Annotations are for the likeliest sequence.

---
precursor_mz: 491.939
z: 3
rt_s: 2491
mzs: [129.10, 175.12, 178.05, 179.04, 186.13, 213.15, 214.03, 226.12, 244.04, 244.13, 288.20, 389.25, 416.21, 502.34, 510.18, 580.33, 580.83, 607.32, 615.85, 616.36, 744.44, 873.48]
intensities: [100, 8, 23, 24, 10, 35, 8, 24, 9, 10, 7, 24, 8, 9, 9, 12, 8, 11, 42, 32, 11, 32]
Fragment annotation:
y1 +R: 175.12
y2 +I: 288.20
y3 +T: 389.25
y4 +I: 502.34
y6 +QN: 744.44
y7 +E: 873.48
y10(2+) +TGK: 580.33
y11(2+) +A: 615.85
b2 +DK: 244.13
b4 +AT: 416.21
y3-18(2+): 186.13
b2-18: 226.12
Likeliest peptide: DKATGKEQNITIR
How sure: 99%
Alternative assignments: none found
Formula: C61H108N20O22 | Calculated monoisotopic mass: 1472.7947 Da | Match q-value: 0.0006 | Observed mass: 1472.795 Da

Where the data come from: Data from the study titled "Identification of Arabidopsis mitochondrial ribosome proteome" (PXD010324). Species: Arabidopsis thaliana. Sample conditions: material: purified mitochondria from flowers; dose: 100 mM KCl. Proteins were cut into peptides with trypsin. These spectra were measured on Q Exactive.